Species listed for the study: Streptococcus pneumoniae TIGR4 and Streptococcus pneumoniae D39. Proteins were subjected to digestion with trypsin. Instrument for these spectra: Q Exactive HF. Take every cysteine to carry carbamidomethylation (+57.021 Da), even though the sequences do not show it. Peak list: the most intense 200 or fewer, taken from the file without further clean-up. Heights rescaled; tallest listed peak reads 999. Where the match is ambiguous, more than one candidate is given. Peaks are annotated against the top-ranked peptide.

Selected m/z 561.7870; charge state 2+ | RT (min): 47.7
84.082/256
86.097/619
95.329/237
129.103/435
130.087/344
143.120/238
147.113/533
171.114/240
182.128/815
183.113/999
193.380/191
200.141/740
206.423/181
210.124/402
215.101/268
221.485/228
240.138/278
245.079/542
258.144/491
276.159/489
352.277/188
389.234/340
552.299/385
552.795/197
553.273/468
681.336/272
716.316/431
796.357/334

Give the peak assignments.
147.113  y1+ +K
276.159  y2+ +E
389.234  y3+ +I
552.299  y4+ +Y
681.336  y5+ +E
796.357  y6+ +D
130.087  y1-NH3+
258.144  y2-H2O+
210.124  b2-H2O+
716.316  b6-H2O+
200.141  a2+
553.273  parent-NH3++
215.101  int(VD)
86.097  imm(L/I)

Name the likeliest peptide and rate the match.
* QVVDEYIEK (99%)

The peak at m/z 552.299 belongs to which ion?
The peak at m/z 552.299 comes from y4+, that is, the last 4 residues (YIEK), charge 1+.

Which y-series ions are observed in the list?
y1, y2, y3, y4, y5 and y6.